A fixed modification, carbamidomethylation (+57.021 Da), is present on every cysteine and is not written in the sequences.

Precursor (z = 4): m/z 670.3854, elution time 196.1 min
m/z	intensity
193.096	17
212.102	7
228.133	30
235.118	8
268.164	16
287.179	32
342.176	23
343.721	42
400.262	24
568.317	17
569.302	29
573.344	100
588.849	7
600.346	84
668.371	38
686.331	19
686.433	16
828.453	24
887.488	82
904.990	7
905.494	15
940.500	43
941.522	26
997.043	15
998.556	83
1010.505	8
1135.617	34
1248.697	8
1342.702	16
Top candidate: KPLPHLLATTNMILHGIEVPSQIR
P(correct): 90%
Mods: none
Share of listed intensity explained: 64%
Stretches of unproven order: K1-H5, T9-I13, G16-I17, E18-V19, P20-R24
Annotated peaks:
- internal PH, 235.12
- b5(2+), 287.18
- b6(2+), 343.72
- b7(2+), 400.26
- y10(2+), 568.32
- b5, 573.34
- y5, 600.35
- b6, 686.43
- y7, 828.45
- y16(2+), 904.99
- y16(2+)+i, 905.49
- y17(2+), 940.50
- y18(2+), 997.04
- y9, 998.56
- y10, 1135.62
- y11, 1248.70

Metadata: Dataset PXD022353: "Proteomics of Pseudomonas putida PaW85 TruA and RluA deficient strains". Derived from Pseudomonas putida KT2440. The sample: strain: PaW85 (KT2440 isogenic); material: whole cells; genotype: wild type; medium: M9 glucose + casamino acids; time: mid-log phase. Proteins were digested with trypsin. Spectrometer: LTQ Orbitrap XL.